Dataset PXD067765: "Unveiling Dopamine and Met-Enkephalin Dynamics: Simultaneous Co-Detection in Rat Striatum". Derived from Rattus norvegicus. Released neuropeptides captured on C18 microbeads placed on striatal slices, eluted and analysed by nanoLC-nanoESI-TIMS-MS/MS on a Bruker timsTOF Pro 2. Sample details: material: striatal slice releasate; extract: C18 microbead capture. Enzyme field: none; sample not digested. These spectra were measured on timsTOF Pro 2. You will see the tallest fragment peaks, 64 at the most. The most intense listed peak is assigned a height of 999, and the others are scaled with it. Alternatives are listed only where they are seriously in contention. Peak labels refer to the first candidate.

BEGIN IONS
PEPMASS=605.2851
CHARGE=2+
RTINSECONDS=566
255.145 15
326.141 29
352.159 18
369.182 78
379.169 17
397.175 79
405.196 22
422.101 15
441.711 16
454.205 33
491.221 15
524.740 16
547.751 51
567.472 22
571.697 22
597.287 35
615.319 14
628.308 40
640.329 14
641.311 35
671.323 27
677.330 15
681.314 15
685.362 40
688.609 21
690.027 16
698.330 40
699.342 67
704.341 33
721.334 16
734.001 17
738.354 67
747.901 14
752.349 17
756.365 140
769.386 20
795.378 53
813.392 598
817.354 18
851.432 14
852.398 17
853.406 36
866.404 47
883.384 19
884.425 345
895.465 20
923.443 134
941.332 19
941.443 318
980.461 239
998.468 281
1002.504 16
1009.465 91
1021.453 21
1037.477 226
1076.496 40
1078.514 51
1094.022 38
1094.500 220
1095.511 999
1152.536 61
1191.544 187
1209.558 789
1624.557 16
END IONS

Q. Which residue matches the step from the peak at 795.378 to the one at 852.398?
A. Measured gap 57.020 versus residue mass 57.021: a match to glycine (G).

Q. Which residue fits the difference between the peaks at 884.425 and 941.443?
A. The spacing comes out at 57.018. That corresponds to glycine (G), residue mass 57.021.

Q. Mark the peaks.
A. y8 = 628.308 | y9 +A = 699.342 | y10 +G = 756.365 | y11 +G = 813.392 | y12 +A = 884.425 | y13 +G = 941.443 | y14 +G = 998.468 | y15 +P = 1095.511 | y16 +G = 1152.536 | b5 = 326.141 | b6 +A = 397.175 | b7 +G = 454.205 | b10 +GAR = 738.354 | b11 +G = 795.378 | b12 +G = 852.398 | b13 +A = 923.443 | b14 +G = 980.461 | b15 +G = 1037.477 | b16 +G = 1094.500 | b16^2 = 547.751 | y14-NH3^2 = 491.221 | b6-H2O = 379.169 | b10-NH3 = 721.334 | b16-H2O = 1076.496 | a6 = 369.182 | parent = 1209.558

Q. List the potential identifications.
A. GGPGGAGGARGGAGGGP [high, 99%]

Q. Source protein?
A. Neurogranin (Nrgn, Q04940), residues 59 to 75.